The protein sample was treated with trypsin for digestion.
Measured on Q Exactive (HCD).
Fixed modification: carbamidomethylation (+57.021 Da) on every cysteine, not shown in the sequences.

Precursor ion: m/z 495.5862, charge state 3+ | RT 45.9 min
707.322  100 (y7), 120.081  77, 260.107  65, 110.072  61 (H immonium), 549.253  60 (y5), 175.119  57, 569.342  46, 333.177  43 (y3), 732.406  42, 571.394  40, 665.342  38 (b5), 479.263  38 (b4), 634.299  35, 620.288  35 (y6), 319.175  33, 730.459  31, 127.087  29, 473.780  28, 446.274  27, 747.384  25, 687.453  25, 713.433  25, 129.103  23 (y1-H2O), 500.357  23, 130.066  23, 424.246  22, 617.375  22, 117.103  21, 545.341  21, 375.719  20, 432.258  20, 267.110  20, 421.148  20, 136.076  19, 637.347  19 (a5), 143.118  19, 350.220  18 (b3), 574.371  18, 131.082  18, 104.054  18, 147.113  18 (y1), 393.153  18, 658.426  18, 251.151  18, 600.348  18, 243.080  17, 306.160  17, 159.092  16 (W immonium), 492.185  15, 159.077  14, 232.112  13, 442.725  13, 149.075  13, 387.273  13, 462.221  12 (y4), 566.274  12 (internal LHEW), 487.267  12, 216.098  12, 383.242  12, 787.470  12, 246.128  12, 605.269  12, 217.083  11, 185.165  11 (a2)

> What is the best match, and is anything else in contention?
{"VLHEWISASEGEK": "99%"}

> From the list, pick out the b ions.
b3, b4 and b5.

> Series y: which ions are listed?
y1, y3, y4, y5, y6 and y7.